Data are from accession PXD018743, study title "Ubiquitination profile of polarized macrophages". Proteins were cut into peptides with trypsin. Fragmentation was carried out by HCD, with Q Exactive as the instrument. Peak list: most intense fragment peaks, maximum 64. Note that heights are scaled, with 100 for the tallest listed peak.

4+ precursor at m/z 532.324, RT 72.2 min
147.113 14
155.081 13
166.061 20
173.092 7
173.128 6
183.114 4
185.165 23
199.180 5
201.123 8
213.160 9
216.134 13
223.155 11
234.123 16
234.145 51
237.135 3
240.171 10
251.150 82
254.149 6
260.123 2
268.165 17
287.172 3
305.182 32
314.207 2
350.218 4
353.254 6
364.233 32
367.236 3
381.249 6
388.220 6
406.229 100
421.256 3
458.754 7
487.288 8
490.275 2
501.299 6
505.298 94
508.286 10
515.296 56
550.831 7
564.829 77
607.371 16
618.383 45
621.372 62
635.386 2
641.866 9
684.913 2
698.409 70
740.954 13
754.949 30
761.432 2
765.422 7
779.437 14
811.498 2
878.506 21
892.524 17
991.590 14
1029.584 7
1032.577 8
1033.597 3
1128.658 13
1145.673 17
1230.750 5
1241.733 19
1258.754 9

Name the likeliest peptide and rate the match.
IHLGSVTALHVLPGLLVTASK (prob. 0.99)

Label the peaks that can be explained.
y1 at 147.113, int(PG) at 155.081, int(TA) at 173.092, int(VT-CO) at 173.128, int(VT-H2O) at 183.114, int(VL-CO) at 185.165, int(VT) at 201.123, int(VL) at 213.160, y2-H2O at 216.134, a2 at 223.155, y2 at 234.145, int(HV) at 237.135, b2 at 251.150, int(TAS) at 260.123, int(LPG) at 268.165, y3-H2O at 287.172, y3 at 305.182, int(LVT) at 314.207, int(LHV) at 350.218, b3 at 364.233, int(VLPG) at 367.236, int(LPGL) at 381.249, y4-H2O at 388.220, y4 at 406.229, b4 at 421.256, y5-H2O at 487.288, b5-H2O at 490.275, y5 at 505.298, b5 at 508.286, b10 2+ at 515.296, b11 2+ at 564.829, y6 at 618.383, b12 2+ at 621.372, b14 2+ at 698.409, b15 2+ at 754.949, b8-H2O at 761.432, b8 at 779.437, b16 2+ at 811.498, b9 at 892.524, b10 at 1029.584, b11 at 1128.658, b12 at 1241.733